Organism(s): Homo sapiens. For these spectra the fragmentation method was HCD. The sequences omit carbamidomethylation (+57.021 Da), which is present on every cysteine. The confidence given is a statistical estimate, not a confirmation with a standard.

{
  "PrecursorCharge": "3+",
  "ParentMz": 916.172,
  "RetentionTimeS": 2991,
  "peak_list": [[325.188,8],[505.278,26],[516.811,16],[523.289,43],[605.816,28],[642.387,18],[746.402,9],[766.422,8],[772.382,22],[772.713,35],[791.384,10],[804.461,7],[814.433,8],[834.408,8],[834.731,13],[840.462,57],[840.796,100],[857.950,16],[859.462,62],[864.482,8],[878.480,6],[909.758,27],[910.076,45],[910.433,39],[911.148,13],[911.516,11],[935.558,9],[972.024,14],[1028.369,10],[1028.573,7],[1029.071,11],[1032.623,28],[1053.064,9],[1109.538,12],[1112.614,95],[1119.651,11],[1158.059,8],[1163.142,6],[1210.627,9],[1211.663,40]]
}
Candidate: LGGPPTPAINTPVHFQSPPPVPGEVLK
Reliability: 90%
Mods: none
Formula: C128H200N32O35
Theoretical neutral mass: 2745.4854 Da
Share of listed intensity explained: 60%
Cleavages seen: 13 of 26
Protein match: Transcription factor EB (TFEB, P19484)
Organism: Homo sapiens
Neutral mass: 2745.494 Da
Assignments: 325.188 -> b4, 505.278 -> b6-H2O, 516.811 -> y10++, 523.289 -> b6, 642.387 -> y6, 766.422 -> y14++, 804.461 -> b9, 814.433 -> b16++, 840.462 -> y24+++, 840.796 -> y24+++ isotope, 857.950 -> b17++, 864.482 -> y16++, 878.480 -> y26+++, 935.558 -> y9, 972.024 -> y18++, 1028.573 -> y19++, 1029.071 -> y19++ isotope, 1032.623 -> y10, 1053.064 -> b21++, 1112.614 -> y21++, 1119.651 -> y11, 1163.142 -> y22++, 1211.663 -> y23++